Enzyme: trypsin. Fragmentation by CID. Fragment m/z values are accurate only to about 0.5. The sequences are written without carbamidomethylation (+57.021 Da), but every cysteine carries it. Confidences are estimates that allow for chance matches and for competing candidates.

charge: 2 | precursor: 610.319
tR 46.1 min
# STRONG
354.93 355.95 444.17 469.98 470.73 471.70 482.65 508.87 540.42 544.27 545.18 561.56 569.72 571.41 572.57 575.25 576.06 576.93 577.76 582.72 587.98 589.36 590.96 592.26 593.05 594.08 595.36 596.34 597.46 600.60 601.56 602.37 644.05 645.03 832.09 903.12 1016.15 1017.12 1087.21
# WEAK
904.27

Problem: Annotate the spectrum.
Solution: 576.06: y6; 644.05: b5; 832.09: b7 +ST; 903.12: b8 +A; 1016.15: b9 +I; 1087.21: b10 +A; 544.27: b10 2+; 576.93: y6 M+1; 645.03: b5 M+1; 904.27: b8 M+1; 1017.12: b9 M+1

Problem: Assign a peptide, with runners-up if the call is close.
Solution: KWDTISTAIAN (confidence 90%)

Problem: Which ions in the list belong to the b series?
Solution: b5, b7, b8, b9 and b10.

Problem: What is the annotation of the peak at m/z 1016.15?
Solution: m/z 1016.15 corresponds to b9, i.e. the first 9 residues (KWDTISTAI), charge 1+.